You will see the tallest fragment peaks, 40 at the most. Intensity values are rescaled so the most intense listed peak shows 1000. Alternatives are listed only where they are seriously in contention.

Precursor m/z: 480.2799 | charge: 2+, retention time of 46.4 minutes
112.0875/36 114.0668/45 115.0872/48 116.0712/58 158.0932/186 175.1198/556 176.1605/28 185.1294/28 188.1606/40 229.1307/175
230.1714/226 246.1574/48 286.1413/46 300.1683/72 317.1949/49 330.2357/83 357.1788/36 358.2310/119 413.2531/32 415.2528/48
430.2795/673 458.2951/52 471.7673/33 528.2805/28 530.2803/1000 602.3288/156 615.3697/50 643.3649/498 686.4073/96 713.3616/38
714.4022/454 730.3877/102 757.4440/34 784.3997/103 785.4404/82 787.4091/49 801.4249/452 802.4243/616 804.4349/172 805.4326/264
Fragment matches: 175.12 -> y1 +R | 246.16 -> y2 +A | 317.19 -> y3 +A | 430.28 -> y4 +L | 602.33 -> y6 +GD | 358.23 -> b1 +(tmt)-Q | 415.25 -> b2 +G | 530.28 -> b3 +D | 643.36 -> b4 +L | 714.40 -> b5 +A | 785.44 -> b6 +A | 158.09 -> y1-NH3 | 229.13 -> y2-NH3 | 300.17 -> y3-NH3 | 413.25 -> y4-NH3 | 528.28 -> y5-NH3 | 330.24 -> a1 | 615.37 -> a4 | 686.41 -> a5 | 757.44 -> a6 | 471.77 -> parent-NH3(2+) | 185.13 -> LA internal | 286.14 -> GDL internal | 357.18 -> GDLA internal | 112.09 -> Imm-R-NH3 | 230.17 -> tag ion
Sequence: (tmt)-QGDLAAR (prob. 0.99)
PTMs: a TMT 6/10/11-plex tag on the N-terminus
Formula: C37[13C]4H71N12[15N]O13
Precursor mass error: +5.6 ppm
Explained intensity: 70%
Residues the ladder does not order: none

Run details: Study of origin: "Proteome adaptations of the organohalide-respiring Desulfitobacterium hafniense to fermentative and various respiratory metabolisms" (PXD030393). Species sampled: Desulfitobacterium hafniense DCB-2. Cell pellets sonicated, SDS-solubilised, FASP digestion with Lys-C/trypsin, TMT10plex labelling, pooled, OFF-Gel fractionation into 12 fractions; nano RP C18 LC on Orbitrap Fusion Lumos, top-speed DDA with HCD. Conditions of this sample: strain: DCB-2; material: cells; extract: OFF-Gel peptide fraction; fraction: 01. The digest was prepared with trypsin. Instrument and fragmentation method: Orbitrap Fusion Lumos, HCD.